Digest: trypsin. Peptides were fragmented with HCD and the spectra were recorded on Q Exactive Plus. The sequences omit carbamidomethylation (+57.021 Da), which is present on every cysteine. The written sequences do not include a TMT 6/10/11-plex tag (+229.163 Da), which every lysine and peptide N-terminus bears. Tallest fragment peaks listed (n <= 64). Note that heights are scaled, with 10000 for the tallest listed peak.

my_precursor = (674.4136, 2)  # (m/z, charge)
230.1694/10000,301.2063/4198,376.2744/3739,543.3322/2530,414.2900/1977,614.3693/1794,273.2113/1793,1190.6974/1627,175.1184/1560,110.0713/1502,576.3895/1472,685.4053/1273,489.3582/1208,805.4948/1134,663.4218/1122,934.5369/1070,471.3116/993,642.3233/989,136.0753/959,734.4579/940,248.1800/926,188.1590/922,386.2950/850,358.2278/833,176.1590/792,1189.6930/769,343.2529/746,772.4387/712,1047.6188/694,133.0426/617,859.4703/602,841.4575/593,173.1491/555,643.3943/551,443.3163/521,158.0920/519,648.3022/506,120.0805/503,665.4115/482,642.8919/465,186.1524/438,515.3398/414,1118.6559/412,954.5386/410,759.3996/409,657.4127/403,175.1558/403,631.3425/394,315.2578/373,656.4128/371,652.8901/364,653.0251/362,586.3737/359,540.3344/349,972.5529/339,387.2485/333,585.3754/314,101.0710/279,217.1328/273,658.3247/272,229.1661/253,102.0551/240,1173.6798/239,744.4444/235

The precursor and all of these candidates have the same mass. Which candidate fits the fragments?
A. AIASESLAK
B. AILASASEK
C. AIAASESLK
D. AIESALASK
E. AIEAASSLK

Answer: E

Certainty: 0.99
Peak identities: 102.06 (immonium E); 230.17 (tag ion); 273.21 (a1); 301.21 (b1); 376.27 (y1); 386.30 (a2); 414.29 (b2); 489.36 (y2); 515.34 (a3); 543.33 (b3); 576.39 (y3); 586.37 (a4); 614.37 (b4); 657.41 (a5); 663.42 (y4); 665.41 (parent-H2O^2); 685.41 (b5); 734.46 (y5); 744.44 (a6); 772.44 (b6); 805.49 (y6); 841.46 (b7-H2O); 859.47 (b7); 934.54 (y7); 954.54 (b8-H2O); 972.55 (b8); 1047.62 (y8)